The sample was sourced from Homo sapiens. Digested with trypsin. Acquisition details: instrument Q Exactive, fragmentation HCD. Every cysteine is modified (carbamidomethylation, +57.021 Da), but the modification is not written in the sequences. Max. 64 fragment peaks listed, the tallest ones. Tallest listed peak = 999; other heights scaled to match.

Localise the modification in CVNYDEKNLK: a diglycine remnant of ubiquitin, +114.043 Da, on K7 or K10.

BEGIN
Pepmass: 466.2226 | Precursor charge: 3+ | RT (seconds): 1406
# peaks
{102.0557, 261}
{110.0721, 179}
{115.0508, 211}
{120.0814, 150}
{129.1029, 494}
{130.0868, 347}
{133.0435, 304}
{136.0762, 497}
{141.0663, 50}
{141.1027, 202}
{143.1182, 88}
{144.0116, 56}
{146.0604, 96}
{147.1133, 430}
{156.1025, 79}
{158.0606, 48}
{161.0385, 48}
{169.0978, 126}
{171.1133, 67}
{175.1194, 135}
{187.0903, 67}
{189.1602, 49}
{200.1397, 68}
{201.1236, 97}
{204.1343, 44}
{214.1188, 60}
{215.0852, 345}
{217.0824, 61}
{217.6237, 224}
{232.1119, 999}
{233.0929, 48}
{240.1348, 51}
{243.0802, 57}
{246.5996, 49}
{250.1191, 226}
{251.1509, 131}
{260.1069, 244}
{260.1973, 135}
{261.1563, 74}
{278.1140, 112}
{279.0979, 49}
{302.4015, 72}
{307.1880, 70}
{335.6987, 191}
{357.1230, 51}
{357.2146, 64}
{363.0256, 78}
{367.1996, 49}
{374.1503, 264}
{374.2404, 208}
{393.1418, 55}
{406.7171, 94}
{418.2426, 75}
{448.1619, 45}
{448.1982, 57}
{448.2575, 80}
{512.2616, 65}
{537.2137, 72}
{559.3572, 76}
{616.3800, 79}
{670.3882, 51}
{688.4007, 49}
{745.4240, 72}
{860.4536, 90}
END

Site assignment: K7 (CVNYDEK[+114.0429]NLK). With the modification on K7 there is a fit to y1 at 147.1133 and y2 at 260.1973; with it on K10 there is not.

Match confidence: high, 99%
Fragment ions:
a2: 232.1119
immonium Y: 136.0762
y1-H2O: 129.1029
y1: 147.1133
y1-NH3: 130.0868
a1: 133.0435
b3: 374.1503
immonium E: 102.0557
b2: 260.1069
internal NY-CO: 250.1191
y3: 374.2404
y2: 260.1973
internal NY: 278.1140
y6: 860.4536
y4: 616.3800
y5: 745.4240
b4: 537.2137
y7++: 512.2616
y3-NH3: 357.2146
internal VN: 214.1188
internal NYD: 393.1418
b3-NH3: 357.1230
internal YD: 279.0979